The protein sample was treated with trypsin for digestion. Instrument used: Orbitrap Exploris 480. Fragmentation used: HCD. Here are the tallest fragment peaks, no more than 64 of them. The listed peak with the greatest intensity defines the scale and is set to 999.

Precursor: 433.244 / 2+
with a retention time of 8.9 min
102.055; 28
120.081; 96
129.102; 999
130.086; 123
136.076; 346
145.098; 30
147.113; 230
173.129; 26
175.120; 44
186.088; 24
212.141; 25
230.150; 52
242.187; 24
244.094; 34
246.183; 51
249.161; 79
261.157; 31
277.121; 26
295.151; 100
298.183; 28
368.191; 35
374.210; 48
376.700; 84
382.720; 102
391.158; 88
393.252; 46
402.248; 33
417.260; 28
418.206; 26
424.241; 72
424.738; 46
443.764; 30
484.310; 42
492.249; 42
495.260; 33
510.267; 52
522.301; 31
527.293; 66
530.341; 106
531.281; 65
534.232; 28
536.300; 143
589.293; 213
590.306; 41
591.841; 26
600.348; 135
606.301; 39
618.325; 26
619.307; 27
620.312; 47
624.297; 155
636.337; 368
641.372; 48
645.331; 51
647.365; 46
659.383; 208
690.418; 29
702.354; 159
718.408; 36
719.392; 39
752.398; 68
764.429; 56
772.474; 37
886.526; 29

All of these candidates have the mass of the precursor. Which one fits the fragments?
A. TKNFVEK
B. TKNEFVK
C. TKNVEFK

B (TKNEFVK).

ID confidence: almost certain
Peak identities: 147.113 [y1], 246.183 [y2], 393.252 [y3], 522.301 [y4], 636.337 [y5], 764.429 [y6], 382.720 [y6++], 230.150 [b2], 620.312 [b5], 129.102 [y1-H2O], 130.086 [y1-NH3], 618.325 [y5-H2O], 619.307 [y5-NH3], 374.210 [y6-NH3++], 212.141 [b2-H2O], 702.354 [b6-NH3], 424.241 [prec-H2O++], 424.738 [prec-NH3++], 102.055 [imm. E], 120.081 [imm. F]
Likely also present: VKANNIELNRK, charge 3, m/z 433.59; its peaks: 417.260 [y3], 527.293 [b5], 530.341 [y4], 659.383 [y5], 772.474 [y6]